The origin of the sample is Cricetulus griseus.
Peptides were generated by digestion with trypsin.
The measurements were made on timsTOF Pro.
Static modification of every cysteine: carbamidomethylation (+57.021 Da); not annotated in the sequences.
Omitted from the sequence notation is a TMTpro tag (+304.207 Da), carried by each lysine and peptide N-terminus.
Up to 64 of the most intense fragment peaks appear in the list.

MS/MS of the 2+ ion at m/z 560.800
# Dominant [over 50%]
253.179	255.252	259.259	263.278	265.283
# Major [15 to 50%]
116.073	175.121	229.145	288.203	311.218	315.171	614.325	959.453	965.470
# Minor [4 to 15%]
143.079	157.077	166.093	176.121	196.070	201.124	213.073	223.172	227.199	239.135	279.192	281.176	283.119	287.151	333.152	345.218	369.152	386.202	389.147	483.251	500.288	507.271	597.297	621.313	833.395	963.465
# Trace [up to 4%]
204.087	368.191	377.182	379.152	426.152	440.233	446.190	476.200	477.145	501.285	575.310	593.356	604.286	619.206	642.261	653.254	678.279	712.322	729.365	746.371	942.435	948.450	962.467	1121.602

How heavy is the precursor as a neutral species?
First m/z − 1.00728, then × 2: 1119.585 Da.

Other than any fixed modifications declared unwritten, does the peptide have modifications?
None.

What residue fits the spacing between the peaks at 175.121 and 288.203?
The step is 113.082; leucine or isoleucine (L/I) has residue mass 113.084 and matches it.

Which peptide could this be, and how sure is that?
{"SDNPDLR": 0.98}

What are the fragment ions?
175.121: y1
614.325: y5
288.203: y2
621.313: b3
597.297: y5-NH3
833.395: b5
507.271: b2
483.251: y4-NH3
500.288: y4
386.202: y3-NH3
604.286: b3-NH3
712.322: y6-NH3
729.365: y6

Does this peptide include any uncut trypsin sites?
None.

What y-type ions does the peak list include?
y1, y2, y4, y5 and y6.

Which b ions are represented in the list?
b2, b3 and b5.